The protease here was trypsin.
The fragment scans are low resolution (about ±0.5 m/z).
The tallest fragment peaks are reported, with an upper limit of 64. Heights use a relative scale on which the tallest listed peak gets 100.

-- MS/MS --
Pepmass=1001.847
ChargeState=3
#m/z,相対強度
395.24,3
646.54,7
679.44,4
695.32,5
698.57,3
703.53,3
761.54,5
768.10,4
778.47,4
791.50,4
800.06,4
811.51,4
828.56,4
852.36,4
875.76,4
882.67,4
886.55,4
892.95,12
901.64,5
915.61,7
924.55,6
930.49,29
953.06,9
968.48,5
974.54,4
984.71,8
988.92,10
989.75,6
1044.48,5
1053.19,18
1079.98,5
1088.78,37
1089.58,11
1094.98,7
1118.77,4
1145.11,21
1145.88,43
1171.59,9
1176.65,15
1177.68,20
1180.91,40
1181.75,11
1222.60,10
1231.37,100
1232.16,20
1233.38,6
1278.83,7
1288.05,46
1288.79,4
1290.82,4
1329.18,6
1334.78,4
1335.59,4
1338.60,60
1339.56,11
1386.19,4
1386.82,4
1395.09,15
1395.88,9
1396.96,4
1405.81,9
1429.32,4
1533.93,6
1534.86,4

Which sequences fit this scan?
TNLTLTAIAEAEKIEATDEDIDKELEK
Match confidence: 0.99
Next best: none

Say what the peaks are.
646.54: y5; 703.53: y12++; 761.54: y6; 768.10: y13++; 800.06: b15++; 811.51: b8-NH3; 828.56: b8; 892.95: y24+++; 930.49: y25+++; 953.06: y16++; 988.92: y17++; 1053.19: y18++; 1088.78: y19++; 1145.11: y20++; 1180.91: y21++; 1222.60: y22-NH3++ or y22-H2O++; 1231.37: y22++; 1288.05: y23++; 1334.78: y11; 1335.59: y11 isotope; 1338.60: y24++; 1395.09: y25++; 1405.81: y12; 1429.32: b26++

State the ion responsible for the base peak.
The ion y22++ gives the peak at m/z 1231.37; it corresponds to the last 22 residues (TAIAEAEKIEATDEDIDKELEK), charge 2+.

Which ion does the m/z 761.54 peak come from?
Ion y6 is the peak at m/z 761.54: the last 6 residues (DKELEK), charge 1+.